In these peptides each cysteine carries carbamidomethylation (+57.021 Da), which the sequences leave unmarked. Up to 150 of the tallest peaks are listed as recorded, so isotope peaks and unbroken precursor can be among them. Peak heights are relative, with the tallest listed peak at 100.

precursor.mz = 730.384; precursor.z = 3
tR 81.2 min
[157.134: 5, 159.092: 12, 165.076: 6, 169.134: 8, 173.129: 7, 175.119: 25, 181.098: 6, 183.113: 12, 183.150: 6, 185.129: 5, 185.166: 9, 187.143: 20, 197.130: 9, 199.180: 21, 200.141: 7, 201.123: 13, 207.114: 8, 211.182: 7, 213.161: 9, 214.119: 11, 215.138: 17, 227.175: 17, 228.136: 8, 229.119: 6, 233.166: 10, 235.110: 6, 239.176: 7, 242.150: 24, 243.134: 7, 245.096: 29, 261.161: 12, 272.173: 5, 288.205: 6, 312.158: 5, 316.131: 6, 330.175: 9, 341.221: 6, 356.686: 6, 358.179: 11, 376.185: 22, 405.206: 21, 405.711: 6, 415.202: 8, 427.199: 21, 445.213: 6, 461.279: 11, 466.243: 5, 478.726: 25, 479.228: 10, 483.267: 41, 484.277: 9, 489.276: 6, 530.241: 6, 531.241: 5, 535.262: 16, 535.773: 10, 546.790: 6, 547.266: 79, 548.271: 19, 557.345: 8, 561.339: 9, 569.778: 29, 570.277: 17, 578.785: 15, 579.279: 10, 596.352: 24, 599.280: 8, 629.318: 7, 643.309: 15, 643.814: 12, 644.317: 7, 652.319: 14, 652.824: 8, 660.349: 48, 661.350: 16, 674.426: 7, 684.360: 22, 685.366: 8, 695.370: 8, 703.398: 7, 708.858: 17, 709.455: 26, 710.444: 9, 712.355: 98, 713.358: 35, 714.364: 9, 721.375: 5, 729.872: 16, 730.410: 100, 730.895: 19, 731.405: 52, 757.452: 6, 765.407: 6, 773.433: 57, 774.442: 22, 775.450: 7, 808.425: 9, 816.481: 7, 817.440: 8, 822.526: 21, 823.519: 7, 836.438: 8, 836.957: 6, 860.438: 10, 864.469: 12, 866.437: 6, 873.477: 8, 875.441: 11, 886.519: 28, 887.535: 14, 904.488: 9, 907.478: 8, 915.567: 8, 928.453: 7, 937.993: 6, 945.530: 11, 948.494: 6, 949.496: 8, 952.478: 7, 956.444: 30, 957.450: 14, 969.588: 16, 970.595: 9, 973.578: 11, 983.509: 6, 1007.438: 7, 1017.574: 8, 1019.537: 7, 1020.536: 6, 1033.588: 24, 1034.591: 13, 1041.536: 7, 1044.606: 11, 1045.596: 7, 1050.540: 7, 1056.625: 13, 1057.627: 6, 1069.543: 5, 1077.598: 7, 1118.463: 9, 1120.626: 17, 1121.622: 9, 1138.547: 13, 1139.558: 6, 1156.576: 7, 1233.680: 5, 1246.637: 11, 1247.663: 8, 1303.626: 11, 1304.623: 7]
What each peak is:
173.129  internal-IS-CO
175.119  y1+
183.113  internal-IS-H2O
199.180  internal-LI-CO
201.123  internal-IS
207.114  internal-SF-CO
227.175  internal-LI
228.136  internal-GGL
233.166  internal-FL-CO
235.110  internal-SF
245.096  internal-PM[+15.9949]
261.161  internal-FL
356.686  b7++
358.179  internal-LPM[+15.9949]
405.206  b8++
405.711  b8++ isotope
415.202  internal-GLPM[+15.9949]
445.213  internal-PM[+15.9949]IS
461.279  internal-ISFL
478.726  b9++
479.228  b9++ isotope
483.267  y4-CH4SO+
530.241  y4-NH3+
535.262  b10++
547.266  y4+
548.271  y4+ isotope
569.778  b11-H2O++
570.277  b11-H2O++ isotope
578.785  b11++
596.352  y5-CH4SO+
643.309  b12-H2O++
643.814  b12-H2O++ isotope
644.317  b12-H2O++ 2nd isotope
652.319  b12++
652.824  b12++ isotope
660.349  y5+
661.350  y5+ isotope
684.360  a7+
685.366  a7+ isotope
708.858  b13++
712.355  b7+
713.358  b7+ isotope
714.364  b7+ 2nd isotope
765.407  b14++
773.433  y6+
774.442  y6+ isotope
775.450  y6+ 2nd isotope
886.519  y7+
928.453  a9+
956.444  b9+
957.450  b9+ isotope
969.588  y8-CH4SO+
970.595  y8-CH4SO+ isotope
1033.588  y8+
1034.591  y8+ isotope
1056.625  y9-CH4SO+
1057.627  y9-CH4SO+ isotope
1120.626  y9+
1121.622  y9+ isotope
1138.547  b11-H2O+
1139.558  b11-H2O+ isotope
1303.626  b12+
1304.623  b12+ isotope
Rank 1: RPACGGLPM[+15.9949]ISFLILPM[+15.9949]QR
Conf.: 0.99
Calculated mass: 2188.1319 Da
Backbone bonds with an ion: 10 of 18
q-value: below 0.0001
Source protein: Rho guanine nucleotide exchange factor 16 (Arhgef16, Q3U5C8)

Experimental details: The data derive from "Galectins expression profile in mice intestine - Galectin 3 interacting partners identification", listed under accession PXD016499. Taxon: Mus musculus. Conditions of this sample: strain: C57BL/6; material: jejunum enterocytes. Protein cleavage by trypsin. Spectra were acquired by HCD fragmentation.